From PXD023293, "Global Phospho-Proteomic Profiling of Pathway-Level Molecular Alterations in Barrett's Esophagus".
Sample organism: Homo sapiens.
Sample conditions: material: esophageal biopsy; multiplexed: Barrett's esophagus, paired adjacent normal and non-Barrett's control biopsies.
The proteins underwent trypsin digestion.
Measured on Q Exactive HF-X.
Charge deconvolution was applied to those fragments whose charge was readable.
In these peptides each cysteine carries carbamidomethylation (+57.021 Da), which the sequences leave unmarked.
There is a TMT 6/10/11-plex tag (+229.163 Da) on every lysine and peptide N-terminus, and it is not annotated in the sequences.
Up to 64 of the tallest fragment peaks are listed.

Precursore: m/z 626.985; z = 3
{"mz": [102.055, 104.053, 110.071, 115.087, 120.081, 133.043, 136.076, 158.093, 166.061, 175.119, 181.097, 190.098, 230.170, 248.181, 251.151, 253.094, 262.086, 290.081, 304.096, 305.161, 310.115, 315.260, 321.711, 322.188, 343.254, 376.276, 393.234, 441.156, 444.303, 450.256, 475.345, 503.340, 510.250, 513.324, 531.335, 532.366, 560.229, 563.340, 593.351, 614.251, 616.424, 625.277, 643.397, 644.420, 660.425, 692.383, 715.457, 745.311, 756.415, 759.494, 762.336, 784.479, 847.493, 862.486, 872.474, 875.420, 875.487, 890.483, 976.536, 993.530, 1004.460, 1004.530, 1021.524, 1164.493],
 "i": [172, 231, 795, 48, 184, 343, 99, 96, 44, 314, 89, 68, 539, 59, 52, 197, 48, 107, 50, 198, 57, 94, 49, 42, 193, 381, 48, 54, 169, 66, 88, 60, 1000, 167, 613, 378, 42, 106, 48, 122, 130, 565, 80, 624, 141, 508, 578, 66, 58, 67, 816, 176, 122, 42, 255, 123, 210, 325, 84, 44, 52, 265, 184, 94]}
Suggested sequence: ITSLACEIHDGMFR
Est. probability: 99%
Mods: only the fixed ones; Formula: C78[13C]4H132N21[15N]O24S2; Calculated monoisotopic mass: 1877.9331 Da; Intensity explained: 72%; Cleavages seen: 12 of 13; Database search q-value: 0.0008; From protein: Membrane-bound glycerophospholipid O-acyltransferase 2 (MBOAT2, Q6ZWT7); Position in protein: 141-154; Taxon: Homo sapiens
Identified fragments:
* 510.250 = y4+
* 762.336 = y6+
* 110.071 = H immonium
* 644.420 = b4+
* 531.335 = b3+
* 715.457 = b5+
* 625.277 = y5+
* 230.170 = tag ion
* 133.043 = C(cam) immonium
* 175.119 = y1+
* 1004.530 = b7+
* 104.053 = M immonium
* 875.487 = b6+
* 305.161 = y2-NH3+
* 253.094 = internal-HD
* 343.254 = b1+
* 120.081 = F immonium
* 102.055 = E immonium
* 444.303 = b2+
* 513.324 = b3-H2O+
* 616.424 = a4+
* 875.420 = y7+
* 847.493 = a6+
* 290.081 = internal-CE
* 158.093 = y1-NH3+
* 315.260 = a1+
* 1164.493 = y9+
* 976.536 = a7+
* 745.311 = y6-NH3+
* 503.340 = a3+
* 310.115 = internal-HDG
* 441.156 = internal-HDGM
* 251.151 = internal-IH
* 1004.460 = y8+
* 304.096 = internal-DGM
* 262.086 = internal-CE-CO
* 322.188 = y2+